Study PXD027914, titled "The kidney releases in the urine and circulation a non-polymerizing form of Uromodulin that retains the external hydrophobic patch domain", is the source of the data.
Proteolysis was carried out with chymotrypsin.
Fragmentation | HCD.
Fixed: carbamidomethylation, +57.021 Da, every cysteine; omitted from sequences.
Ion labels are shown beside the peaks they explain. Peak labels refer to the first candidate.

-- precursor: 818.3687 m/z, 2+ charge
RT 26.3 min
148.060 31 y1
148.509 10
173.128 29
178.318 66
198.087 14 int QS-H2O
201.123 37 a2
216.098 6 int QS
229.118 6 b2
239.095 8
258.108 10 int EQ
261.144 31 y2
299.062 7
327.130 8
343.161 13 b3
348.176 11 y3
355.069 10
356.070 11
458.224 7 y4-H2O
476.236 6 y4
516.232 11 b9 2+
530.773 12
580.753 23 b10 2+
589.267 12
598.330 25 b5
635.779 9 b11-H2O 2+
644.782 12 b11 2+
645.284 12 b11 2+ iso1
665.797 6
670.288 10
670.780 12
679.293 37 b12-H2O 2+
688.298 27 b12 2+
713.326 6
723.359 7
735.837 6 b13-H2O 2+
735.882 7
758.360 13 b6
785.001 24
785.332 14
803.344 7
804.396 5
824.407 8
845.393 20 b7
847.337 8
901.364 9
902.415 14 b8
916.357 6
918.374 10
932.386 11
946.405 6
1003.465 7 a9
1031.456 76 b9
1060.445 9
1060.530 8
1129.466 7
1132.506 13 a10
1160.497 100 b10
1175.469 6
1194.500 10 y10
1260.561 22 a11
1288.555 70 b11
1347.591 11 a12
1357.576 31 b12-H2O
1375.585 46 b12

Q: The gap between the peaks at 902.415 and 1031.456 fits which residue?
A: The peaks are 129.041 apart, matching glutamate (E) with residue mass 129.043.

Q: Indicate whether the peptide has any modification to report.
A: The answer is no.

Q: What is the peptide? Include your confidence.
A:
  LDNVRCSGEEQSLE - 0.99

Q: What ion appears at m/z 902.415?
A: m/z 902.415: b8, the first 8 residues (LDNVRCSG), charge 1+.

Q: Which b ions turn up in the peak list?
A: b2, b3, b5, b6, b7, b8, b9, b10, b11 and b12.